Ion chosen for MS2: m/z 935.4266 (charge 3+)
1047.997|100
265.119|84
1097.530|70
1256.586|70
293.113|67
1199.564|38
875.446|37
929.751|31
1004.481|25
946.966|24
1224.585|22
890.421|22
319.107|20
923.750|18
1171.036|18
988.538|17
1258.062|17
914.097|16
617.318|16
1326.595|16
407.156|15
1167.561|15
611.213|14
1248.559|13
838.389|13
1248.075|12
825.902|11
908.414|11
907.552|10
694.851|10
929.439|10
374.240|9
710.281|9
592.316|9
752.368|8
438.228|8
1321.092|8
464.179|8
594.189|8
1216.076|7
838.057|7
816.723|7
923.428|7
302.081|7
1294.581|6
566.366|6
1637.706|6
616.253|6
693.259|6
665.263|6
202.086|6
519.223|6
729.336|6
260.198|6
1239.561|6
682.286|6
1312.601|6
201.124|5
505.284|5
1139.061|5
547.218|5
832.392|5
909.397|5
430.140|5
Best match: YENGM(ox)VSDIEFDREDLPWSMNIK
Confidence: very high, 99%
Also possible: n/a
PTMs: oxidation on M5 | Monoisotopic mass: 2803.2469 Da | Matched intensity: 81% | Bonds covered: 18 of 22 | Observed mass: 2803.258 Da | Order taken from the database: R13-D15, P17-W18, I22-K23
Peak labels: 260.198: y2, 265.119: a2, 293.113: b2, 319.107: internal NGM(ox), 374.240: y3, 407.156: b3, 438.228: y7^2+, 464.179: b4, 505.284: y4, 547.218: b5-CH4SO, 592.316: y5, 594.189: b5-NH3, 611.213: b5, 616.253: internal PWSMN, 682.286: a6, 693.259: b6-NH3, 694.851: y11^2+, 710.281: b6, 729.336: internal PWSMNI, 752.368: y12^2+, 825.902: y13^2+, 838.057: y21^3+, 838.389: y21^3+ isotope, 875.446: y7, 890.421: y14^2+, 914.097: p-CH4SO^3+, 929.751: p-NH3^3+, 946.966: y15^2+, 988.538: y8, 1004.481: y16^2+, 1047.997: y17^2+, 1097.530: y18^2+, 1167.561: y20-CH4SO^2+, 1171.036: y19^2+, 1199.564: y20^2+, 1224.585: y21-CH4SO^2+, 1248.075: y21-NH3^2+, 1256.586: y21^2+, 1312.601: y22-NH3^2+, 1321.092: y22^2+, 1637.706: b14-CH4SO

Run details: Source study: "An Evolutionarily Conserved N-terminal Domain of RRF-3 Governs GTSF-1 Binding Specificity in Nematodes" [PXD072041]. Species listed for the study: Caenorhabditis briggsae and Pristionchus pacificus. Recorded for this sample: material: whole animals (gravid adults); genotype: wild type; treatment: IgG control (rabbit IgG); time: adult; extract: immunoprecipitation. The protease here was trypsin. Spectra from Q Exactive Plus, fragmentation method HCD.